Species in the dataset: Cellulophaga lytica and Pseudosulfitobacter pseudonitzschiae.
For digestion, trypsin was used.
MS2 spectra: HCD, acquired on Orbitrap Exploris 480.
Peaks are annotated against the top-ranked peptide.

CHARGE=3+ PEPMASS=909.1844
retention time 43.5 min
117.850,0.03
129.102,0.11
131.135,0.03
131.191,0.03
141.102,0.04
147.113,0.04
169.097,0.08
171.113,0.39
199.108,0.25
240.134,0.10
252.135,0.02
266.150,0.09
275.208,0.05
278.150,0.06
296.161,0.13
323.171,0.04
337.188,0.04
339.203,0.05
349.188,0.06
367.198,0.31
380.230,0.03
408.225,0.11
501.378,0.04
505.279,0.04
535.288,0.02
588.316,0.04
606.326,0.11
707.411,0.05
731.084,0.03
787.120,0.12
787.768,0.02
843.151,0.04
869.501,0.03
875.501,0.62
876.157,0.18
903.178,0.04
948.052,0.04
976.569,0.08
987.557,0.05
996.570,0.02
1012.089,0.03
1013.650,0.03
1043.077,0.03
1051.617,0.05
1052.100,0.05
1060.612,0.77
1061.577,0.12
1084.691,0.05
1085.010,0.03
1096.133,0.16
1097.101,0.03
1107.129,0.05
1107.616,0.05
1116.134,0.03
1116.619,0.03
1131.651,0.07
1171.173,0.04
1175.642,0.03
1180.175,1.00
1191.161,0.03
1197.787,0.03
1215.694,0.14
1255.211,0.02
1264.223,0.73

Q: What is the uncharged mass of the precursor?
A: Result 2724.531 Da; calc: (m/z − 1.00728) × 3.

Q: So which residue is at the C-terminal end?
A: Lysine (K)

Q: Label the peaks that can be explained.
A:
mz,ion
147.113,y1 +K
275.208,y2 +K
501.378,y4 +LL
1013.650,y8
1084.691,y9 +A
1197.787,y10 +L
948.052,y16²⁺
976.569,y17²⁺ +G
1012.089,y18²⁺ +A
1060.612,y19²⁺ +P
1096.133,y20²⁺ +A
1131.651,y21²⁺ +A
1180.175,y22²⁺ +P
1215.694,y23²⁺ +A
1264.223,y24²⁺ +P
843.151,y24³⁺
875.501,y25³⁺ +P
199.108,b2 +TP
296.161,b3 +P
367.198,b4 +A
535.288,b6 +PA
606.326,b7 +A
129.102,y1-H2O
1051.617,y19-H2O²⁺
1052.100,y19-NH3²⁺
1171.173,y22-H2O²⁺
1255.211,y24-H2O²⁺
278.150,b3-H2O
349.188,b4-H2O
588.316,b7-H2O
171.113,a2
339.203,a4
903.178,prec-H2O³⁺
141.102,int. PA-CO
169.097,int. PA
240.134,int. APA
266.150,int. PPA
323.171,int. PAGP
337.188,int. PAPA
408.225,int. PAPAA
505.279,int. PPAPAA

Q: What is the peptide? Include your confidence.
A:
1. TPPAPAAPAGPTQEELLAQIRDLLKK [high, 99%]